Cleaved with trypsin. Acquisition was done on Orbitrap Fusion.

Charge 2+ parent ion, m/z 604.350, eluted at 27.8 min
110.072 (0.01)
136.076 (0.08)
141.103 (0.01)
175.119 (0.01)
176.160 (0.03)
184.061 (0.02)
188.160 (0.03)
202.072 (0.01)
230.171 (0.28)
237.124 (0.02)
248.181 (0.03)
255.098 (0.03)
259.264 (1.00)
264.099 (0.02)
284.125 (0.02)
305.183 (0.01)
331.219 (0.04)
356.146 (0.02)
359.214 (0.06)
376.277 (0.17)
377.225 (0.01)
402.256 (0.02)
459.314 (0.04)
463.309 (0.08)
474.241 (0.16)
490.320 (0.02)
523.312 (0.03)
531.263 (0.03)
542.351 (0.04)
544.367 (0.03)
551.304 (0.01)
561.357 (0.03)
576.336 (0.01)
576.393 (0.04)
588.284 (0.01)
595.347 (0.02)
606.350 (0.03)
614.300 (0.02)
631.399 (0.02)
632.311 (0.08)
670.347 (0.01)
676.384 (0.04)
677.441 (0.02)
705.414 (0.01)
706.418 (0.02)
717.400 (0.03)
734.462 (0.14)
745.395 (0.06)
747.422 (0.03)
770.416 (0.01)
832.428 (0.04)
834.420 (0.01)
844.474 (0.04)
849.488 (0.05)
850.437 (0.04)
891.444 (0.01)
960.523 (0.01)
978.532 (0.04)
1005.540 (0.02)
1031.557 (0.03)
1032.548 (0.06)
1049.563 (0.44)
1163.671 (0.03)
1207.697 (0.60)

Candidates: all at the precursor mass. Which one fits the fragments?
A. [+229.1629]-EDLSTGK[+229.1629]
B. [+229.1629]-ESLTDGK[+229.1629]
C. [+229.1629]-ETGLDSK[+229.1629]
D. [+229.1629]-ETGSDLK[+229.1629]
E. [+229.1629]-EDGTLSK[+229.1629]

Choice E ([+229.1629]-EDGTLSK[+229.1629]). b and y ions with a match: 6 for A, 4 for B, 6 for C, 4 for D and 12 for E.

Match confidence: 0.95
Annotated peaks:
y1 +K[+229.1629]: 376.28
y2 +S: 463.31
y3 +L: 576.39
y4 +T: 677.44
y5 +G: 734.46
y6 +D: 849.49
b1 +[+229.1629]-E: 359.21
b2 +D: 474.24
b3 +G: 531.26
b4 +T: 632.31
b5 +L: 745.40
b6 +S: 832.43
b4-H2O: 614.30
a1: 331.22
a5: 717.40
parent-H2O++: 595.35
parent: 1207.70
tag ion: 230.17